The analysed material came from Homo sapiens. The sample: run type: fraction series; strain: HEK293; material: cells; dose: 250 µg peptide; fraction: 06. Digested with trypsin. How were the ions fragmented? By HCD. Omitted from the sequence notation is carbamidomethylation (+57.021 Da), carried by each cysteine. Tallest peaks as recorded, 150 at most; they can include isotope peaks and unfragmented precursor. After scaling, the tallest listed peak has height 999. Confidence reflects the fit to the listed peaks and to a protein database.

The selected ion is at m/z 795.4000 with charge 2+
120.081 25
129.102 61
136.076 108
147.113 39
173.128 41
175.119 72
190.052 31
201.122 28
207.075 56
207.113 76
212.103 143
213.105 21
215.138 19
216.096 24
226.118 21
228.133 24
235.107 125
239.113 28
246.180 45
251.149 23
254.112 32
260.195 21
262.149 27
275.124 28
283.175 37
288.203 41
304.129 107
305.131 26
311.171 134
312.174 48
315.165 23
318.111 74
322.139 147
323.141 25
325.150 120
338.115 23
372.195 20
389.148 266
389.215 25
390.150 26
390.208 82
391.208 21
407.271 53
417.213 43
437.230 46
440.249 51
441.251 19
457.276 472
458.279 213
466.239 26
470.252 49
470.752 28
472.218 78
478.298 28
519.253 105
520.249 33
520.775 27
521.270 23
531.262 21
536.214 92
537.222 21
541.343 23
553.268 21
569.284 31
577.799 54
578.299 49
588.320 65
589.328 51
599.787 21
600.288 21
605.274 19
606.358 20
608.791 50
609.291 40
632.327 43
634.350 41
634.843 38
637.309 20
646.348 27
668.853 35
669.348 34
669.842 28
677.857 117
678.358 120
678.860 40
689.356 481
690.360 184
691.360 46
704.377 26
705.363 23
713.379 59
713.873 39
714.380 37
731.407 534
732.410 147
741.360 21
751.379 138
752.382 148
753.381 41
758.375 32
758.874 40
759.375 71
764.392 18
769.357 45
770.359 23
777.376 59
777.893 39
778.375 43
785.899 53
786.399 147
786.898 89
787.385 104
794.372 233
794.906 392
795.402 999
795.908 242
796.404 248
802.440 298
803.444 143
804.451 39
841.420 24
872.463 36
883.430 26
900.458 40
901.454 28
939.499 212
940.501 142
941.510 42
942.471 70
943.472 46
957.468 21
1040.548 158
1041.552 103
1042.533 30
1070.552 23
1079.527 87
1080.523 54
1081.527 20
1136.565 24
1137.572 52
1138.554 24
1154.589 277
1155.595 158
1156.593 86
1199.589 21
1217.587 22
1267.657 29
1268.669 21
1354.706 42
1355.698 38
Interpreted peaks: 175.119 is y1 +R; 262.149 is y2 +S; 390.208 is y3 +Q; 519.253 is y4 +E; 632.327 is y5 +I; 689.356 is y6 +G; 802.440 is y7 +L; 939.499 is y8 +H; 470.252 is y8(2+); 1040.548 is y9 +T; 520.775 is y9(2+); 1154.589 is y10 +N; 577.799 is y10(2+); 1267.657 is y11 +I; 634.350 is y11(2+); 1354.706 is y12 +S; 677.857 is y12(2+); 713.379 is y13(2+) +A; 235.107 is b2 +YA; 322.139 is b3 +S; 787.385 is b7; 900.458 is b8 +L; 957.468 is b9 +G; 1070.552 is b10 +I; 1199.589 is b11 +E; 372.195 is y3-H2O; 1136.565 is y10-H2O; 1137.572 is y10-NH3; 569.284 is y10-NH3(2+); 668.853 is y12-H2O(2+); 704.377 is y13-H2O(2+); 304.129 is b3-H2O; 417.213 is b4-H2O; 531.262 is b5-H2O; 769.357 is b7-H2O; 883.430 is b8-NH3; 207.113 is a2; 759.375 is a7; 872.463 is a8; 785.899 is p-H2O(2+); 786.399 is p-NH3(2+); 794.906 is p(2+); 173.128 is int(SI-CO); 201.122 is int(SI); 216.096 is int(NT); 228.133 is int(IN); 239.113 is int(TH); 251.149 is int(HL); 315.165 is int(SIN); 466.239 is int(INTH); 136.076 is Y immonium; 305.131 is b3-H2O 13C; 323.141 is b3 13C; 391.208 is y3 13C; 470.752 is y8(2+) 13C; 578.299 is y10(2+) 13C; 678.358 is y12(2+) 13C; 678.860 is y12(2+) 13C2; 690.360 is y6 13C; 691.360 is y6 13C2; 770.359 is b7-H2O 13C; 786.898 is p-NH3(2+) 13C; 795.402 is p(2+) 13C; 795.908 is p(2+) 13C2; 796.404 is p(2+) 13C3; 803.444 is y7 13C; 804.451 is y7 13C2; 901.454 is b8 13C; 940.501 is y8 13C; 941.510 is y8 13C2; 1041.552 is y9 13C; 1155.595 is y10 13C; 1156.593 is y10 13C2; 1268.669 is y11 13C; 1355.698 is y12 13C
Best hit: YASINTHLGIEQSR with an M+1 precursor, strong
Modifications: none | Calculated mass: 1587.8005 Da | Intensity explained: 59% | Backbone bonds with an ion: 13 of 13 | Precursor neutral mass: 1588.785 Da (M+1 peak)